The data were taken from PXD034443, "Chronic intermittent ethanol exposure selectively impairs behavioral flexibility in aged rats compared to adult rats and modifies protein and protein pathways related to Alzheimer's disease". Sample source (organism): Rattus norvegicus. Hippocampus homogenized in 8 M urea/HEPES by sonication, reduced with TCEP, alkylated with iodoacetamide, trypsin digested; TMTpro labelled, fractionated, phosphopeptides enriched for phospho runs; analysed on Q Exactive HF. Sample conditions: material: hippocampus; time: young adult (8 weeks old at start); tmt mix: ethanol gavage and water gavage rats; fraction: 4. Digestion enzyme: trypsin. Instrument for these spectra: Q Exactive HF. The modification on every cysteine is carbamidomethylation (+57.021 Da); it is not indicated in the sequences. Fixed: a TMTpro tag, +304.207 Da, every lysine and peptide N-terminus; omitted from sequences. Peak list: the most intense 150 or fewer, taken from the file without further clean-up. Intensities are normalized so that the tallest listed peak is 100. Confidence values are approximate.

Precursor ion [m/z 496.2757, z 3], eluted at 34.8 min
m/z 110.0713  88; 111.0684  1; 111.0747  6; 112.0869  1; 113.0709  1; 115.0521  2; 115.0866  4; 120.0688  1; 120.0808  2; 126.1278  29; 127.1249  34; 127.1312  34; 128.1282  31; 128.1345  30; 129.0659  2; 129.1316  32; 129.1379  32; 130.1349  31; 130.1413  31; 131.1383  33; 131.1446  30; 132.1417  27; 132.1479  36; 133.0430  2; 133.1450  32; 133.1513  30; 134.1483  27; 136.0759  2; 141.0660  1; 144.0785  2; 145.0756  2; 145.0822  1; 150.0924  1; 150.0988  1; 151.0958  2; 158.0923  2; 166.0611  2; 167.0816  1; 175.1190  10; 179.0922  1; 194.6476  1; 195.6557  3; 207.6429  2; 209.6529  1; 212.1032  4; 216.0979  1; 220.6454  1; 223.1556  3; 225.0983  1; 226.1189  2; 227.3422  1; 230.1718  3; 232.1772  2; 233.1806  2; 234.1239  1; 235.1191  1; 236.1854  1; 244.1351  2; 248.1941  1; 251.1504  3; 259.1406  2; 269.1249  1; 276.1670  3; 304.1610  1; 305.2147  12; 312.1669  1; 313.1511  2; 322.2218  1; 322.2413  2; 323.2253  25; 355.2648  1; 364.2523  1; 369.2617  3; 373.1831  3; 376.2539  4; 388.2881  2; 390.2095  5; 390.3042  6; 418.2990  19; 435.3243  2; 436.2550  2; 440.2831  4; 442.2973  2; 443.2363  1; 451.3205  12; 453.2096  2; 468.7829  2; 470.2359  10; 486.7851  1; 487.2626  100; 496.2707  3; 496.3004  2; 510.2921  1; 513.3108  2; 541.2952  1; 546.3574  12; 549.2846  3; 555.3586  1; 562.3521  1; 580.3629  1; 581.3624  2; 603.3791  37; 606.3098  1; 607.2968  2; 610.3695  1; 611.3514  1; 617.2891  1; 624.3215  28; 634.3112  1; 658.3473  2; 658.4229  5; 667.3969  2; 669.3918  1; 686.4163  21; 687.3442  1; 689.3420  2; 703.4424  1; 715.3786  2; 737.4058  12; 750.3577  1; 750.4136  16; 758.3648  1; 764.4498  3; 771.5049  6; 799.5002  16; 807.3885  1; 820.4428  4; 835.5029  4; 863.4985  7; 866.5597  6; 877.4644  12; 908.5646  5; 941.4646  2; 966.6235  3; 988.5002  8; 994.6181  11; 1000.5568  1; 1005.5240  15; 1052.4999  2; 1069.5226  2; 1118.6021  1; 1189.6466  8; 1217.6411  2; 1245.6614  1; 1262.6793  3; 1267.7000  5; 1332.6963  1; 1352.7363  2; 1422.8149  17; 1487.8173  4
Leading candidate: IQGM(ox)LHPNTR
Confidence in the match: 99%
Mods: oxidation on M4; Monoisotopic mass: 1485.8047 Da; Precursor error: +0.4 ppm; Share of listed intensity explained: 80%; Bonds covered: 9 of 9; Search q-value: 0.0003; Taxon: Rattus norvegicus; Residues whose order the peaks leave open: none
Ion assignments: 110.0713 = imm H | 111.0747 = imm H isotope | 112.0869 = imm R-NH3 | 126.1278 = tag reporter | 127.1249 = tag reporter | 127.1312 = tag reporter | 128.1282 = tag reporter | 128.1345 = tag reporter | 129.1316 = tag reporter | 129.1379 = tag reporter | 130.1349 = tag reporter | 130.1413 = tag reporter | 131.1383 = tag reporter | 131.1446 = tag reporter | 132.1417 = tag reporter | 132.1479 = tag reporter | 133.1450 = tag reporter | 133.1513 = tag reporter | 134.1483 = tag reporter | 158.0923 = y1-NH3 | 175.1190 = y1 | 212.1032 = int. PN | 216.0979 = int. NT | 223.1556 = int. LH-CO | 235.1191 = int. HP | 244.1351 = y4 2+ | 251.1504 = int. LH | 259.1406 = y2-NH3 | 276.1670 = y2 | 305.2147 = intact tag | 313.1511 = int. PNT | 373.1831 = y3-NH3 | 390.2095 = y3 | 390.3042 = a1 | 418.2990 = b1 | 470.2359 = y4-NH3 | 487.2626 = y4 | 546.3574 = b2 | 603.3791 = b3 | 606.3098 = y5-H2O | 607.2968 = y5-NH3 | 624.3215 = y5 | 686.4163 = b4-CH4SO | 737.4058 = y6 | 750.4136 = b4 | 799.5002 = b5-CH4SO | 820.4428 = y7-CH4SO | 835.5029 = a5 | 863.4985 = b5 | 877.4644 = y8-CH4SO | 941.4646 = y8 | 1000.5568 = b6 | 1005.5240 = y9-CH4SO | 1052.4999 = y9-NH3 | 1069.5226 = y9